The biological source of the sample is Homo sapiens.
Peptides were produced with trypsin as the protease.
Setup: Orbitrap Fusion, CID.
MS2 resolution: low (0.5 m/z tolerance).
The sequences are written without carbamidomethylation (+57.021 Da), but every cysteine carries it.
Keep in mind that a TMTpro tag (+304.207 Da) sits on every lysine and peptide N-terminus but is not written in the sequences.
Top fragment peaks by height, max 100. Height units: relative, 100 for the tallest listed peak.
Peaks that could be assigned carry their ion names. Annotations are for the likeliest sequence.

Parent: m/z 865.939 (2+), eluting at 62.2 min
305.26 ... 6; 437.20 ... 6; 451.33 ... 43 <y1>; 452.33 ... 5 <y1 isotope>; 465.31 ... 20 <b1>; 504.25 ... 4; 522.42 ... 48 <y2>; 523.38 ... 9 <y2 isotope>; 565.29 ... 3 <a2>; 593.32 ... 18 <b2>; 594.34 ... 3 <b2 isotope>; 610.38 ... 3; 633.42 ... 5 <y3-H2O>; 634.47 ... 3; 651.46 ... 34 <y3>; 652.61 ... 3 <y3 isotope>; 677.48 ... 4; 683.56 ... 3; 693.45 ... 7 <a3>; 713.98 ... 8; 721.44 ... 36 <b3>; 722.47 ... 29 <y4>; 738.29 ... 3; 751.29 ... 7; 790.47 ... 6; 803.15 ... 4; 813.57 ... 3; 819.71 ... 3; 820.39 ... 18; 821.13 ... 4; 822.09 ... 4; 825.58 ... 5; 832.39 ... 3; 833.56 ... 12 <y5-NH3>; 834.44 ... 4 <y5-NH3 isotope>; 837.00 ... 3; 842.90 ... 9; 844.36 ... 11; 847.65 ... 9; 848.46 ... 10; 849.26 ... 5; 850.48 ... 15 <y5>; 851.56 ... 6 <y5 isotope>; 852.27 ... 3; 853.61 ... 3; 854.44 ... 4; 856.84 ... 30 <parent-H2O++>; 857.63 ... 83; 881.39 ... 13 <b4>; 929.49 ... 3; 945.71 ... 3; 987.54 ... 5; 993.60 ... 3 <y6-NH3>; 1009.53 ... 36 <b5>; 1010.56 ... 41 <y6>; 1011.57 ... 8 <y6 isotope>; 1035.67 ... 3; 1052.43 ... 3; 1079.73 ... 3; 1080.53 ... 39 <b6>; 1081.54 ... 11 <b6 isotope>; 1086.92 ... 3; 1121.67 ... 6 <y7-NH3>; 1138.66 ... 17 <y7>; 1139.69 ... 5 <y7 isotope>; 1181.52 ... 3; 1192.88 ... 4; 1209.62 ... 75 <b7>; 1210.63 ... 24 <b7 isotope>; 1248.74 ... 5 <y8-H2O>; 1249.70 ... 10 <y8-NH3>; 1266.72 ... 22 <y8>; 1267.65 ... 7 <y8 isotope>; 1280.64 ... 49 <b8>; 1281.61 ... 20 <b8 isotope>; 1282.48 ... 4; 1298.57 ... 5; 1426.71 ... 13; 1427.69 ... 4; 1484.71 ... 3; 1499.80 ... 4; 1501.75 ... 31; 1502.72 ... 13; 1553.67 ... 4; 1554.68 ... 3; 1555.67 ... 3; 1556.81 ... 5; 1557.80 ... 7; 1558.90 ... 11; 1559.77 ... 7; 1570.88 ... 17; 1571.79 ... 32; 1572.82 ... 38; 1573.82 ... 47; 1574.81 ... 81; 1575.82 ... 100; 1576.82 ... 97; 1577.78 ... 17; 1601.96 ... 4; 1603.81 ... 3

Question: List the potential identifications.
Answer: CQQCQAEAK
Reliability: near certain, 99%